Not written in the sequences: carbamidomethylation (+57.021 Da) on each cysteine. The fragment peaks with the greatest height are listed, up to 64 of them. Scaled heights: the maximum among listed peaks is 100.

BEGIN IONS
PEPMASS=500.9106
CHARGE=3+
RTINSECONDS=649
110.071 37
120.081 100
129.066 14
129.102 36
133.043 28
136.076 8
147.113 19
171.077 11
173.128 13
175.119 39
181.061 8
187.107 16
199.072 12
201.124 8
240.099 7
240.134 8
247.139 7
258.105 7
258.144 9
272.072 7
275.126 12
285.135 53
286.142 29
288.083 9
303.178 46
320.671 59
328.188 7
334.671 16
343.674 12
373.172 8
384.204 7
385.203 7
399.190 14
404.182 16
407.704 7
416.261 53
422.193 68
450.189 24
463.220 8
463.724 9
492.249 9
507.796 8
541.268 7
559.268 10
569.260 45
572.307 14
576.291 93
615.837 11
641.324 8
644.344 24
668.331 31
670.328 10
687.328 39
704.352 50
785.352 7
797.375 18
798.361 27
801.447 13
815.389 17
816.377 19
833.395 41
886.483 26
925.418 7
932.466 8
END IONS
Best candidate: FHHFVEQCLQR - 99%
Modifications: only the fixed ones
Precursor error: +0.5 ppm
Share of listed intensity explained: 62%
Backbone bonds with an ion: 9 of 10
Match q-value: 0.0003
Protein: STE20-related kinase adapter protein alpha (STRADA, Q7RTN6)
Protein positions: 352-362
Peptide ends: one end was not made by the enzyme
Order not shown by the fragments: F1-H2
Identified fragments: 175.119 y(1), 303.178 y(2), 416.261 y(3), 576.291 y(4), 704.352 y(5), 833.395 y(6), 932.466 y(7), 285.135 b(2), 422.193 b(3), 569.260 b(4), 668.331 b(5), 334.671 b(5) 2+, 797.375 b(6), 399.190 b(6) 2+, 463.220 b(7) 2+, 559.268 y(4)-NH3, 687.328 y(5)-NH3, 815.389 y(6)-H2O, 404.182 b(3)-H2O, 541.268 a(4), 275.126 internal HH, 384.204 internal HFV, 110.071 imm H, 120.081 imm F, 133.043 imm C(cam), 463.724 b(7) 2+ 13C

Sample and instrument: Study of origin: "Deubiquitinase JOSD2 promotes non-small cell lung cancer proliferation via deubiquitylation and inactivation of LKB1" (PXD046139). Material from Homo sapiens was analysed. Sample conditions: material: cell lysate affinity pull-down. The protease used was trypsin. Acquired on Q Exactive Plus with HCD.